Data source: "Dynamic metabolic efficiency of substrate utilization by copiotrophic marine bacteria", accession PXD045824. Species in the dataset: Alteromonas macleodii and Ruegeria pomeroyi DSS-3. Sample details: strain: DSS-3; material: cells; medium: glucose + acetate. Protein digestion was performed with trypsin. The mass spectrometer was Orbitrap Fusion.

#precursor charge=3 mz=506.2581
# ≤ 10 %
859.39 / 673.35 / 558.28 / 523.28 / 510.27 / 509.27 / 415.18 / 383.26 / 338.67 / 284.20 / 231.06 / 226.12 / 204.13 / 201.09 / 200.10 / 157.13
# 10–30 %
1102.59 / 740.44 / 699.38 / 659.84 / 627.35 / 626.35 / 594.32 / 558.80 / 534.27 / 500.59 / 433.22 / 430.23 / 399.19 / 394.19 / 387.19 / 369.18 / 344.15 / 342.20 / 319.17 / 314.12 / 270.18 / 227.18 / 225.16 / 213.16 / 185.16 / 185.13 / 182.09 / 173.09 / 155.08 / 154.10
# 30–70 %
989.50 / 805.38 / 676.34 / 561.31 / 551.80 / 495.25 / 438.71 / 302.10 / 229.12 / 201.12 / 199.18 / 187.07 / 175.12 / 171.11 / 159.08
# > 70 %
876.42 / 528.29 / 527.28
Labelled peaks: 175.12 y1 +R; 319.17 y3 +GS; 433.22 y4 +N; 561.31 y5 +K; 676.34 y6 +D; 338.67 y6(2+); 805.38 y7 +E; 876.42 y8 +A; 438.71 y8(2+); 989.50 y9 +L; 495.25 y9(2+); 1102.59 y10 +L; 551.80 y10(2+); 187.07 b2 +AD; 302.10 b3 +D; 415.18 b4 +I; 394.19 y7-H2O(2+); 859.39 y8-NH3; 534.27 b10-NH3(2+); 159.08 a2; 387.19 a4; 157.13 int LA-CO; 173.09 int AE-CO; 185.13 int LA; 199.18 int IL-CO; 201.09 int AE; 201.12 int DI-CO; 227.18 int IL; 229.12 int DI; 231.06 int DD; 342.20 int DIL; 344.15 int DDI
Possible identities: {"ADDILLAEDKNGSR": "99%"}
Modifications: none; Chemical formula: C62H105N19O25; Theoretical neutral mass: 1515.7529 Da; Intensity explained: 60%; Bond coverage: 11 of 13; Source protein: 6,7-dimethyl-8-ribityllumazine synthase (ribH-2, Q5LSK5); Residues: 168-181; Order not shown by the fragments: A1-D2, G12-S13
Another precursor seems to contribute: VAVIVPPEGK [z=2] - 171.11 b2; 204.13 y2; 270.18 b3; 383.26 b4; 527.28 y5; 626.35 y6